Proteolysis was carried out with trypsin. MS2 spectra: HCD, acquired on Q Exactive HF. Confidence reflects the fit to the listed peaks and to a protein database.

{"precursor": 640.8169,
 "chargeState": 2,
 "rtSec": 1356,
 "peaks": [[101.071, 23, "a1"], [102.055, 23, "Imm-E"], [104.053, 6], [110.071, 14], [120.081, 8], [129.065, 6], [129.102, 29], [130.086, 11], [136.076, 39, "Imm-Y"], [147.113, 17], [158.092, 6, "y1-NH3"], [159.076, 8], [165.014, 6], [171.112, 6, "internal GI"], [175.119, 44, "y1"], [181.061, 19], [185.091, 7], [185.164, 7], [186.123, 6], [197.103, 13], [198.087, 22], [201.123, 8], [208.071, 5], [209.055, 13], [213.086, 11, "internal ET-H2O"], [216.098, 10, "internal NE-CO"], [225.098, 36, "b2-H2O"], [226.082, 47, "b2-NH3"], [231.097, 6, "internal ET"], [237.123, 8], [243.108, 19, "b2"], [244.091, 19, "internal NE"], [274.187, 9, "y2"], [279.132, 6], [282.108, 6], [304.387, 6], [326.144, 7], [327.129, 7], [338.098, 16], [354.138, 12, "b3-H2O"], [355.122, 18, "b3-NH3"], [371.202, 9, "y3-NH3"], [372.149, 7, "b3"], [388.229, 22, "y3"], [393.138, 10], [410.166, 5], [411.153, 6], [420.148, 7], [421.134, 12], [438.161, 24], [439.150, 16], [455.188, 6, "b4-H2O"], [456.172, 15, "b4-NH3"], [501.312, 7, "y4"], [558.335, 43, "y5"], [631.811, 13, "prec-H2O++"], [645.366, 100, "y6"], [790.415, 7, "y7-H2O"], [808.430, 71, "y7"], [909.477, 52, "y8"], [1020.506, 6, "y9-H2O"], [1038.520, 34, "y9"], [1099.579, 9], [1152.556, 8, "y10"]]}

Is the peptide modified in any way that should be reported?
Nope.

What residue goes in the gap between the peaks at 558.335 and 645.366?
The gap is 87.031, which matches serine (S), residue mass 87.032.

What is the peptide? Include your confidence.
QNETYSGINVR
Estimated probability: 99%

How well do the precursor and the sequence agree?
The calculated m/z equals 640.8151; accordingly, the error equals +2.8 ppm.